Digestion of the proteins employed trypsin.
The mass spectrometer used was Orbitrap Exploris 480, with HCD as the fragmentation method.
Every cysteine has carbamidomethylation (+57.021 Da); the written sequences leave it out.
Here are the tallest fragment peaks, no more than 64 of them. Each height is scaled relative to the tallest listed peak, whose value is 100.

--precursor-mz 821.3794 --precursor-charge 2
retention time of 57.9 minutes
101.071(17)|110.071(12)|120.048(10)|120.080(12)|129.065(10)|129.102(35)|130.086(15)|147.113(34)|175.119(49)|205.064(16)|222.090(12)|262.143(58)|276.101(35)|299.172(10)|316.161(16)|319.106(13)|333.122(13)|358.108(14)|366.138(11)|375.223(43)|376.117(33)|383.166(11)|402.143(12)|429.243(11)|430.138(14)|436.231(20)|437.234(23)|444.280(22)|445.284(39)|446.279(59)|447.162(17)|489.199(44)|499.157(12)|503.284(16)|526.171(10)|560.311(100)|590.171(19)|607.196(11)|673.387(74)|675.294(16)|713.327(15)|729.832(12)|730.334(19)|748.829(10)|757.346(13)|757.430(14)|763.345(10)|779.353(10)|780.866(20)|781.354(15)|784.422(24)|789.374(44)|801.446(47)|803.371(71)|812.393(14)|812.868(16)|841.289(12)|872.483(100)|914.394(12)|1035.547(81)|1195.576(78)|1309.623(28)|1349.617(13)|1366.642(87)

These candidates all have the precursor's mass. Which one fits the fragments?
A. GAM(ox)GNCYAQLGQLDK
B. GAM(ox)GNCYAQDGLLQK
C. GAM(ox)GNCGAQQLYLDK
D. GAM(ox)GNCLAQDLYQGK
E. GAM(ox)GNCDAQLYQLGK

A; GAM(ox)GNCYAQLGQLDK.

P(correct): 90%
Ions assigned: 101.071 = a2+, 129.065 = b2+, 129.102 = y1-H2O+, 130.086 = y1-NH3+, 147.113 = y1+, 205.064 = internal M(ox)G, 276.101 = b3+, 299.172 = internal QLG, 319.106 = internal M(ox)GN, 333.122 = b4+, 375.223 = y3+, 383.166 = b5-CH4SO+, 430.138 = b5-NH3+, 447.162 = b5+, 503.284 = y4+, 590.171 = b6-NH3+, 607.196 = b6+, 673.387 = y6+, 748.829 = y13-NH3++, 757.346 = y13++, 784.422 = y7-NH3+, 789.374 = precursor-CH4SO++, 801.446 = y7+, 841.289 = b8+, 872.483 = y8+, 1035.547 = y9+, 1195.576 = y10+, 1309.623 = y11+, 1349.617 = y12-NH3+, 1366.642 = y12+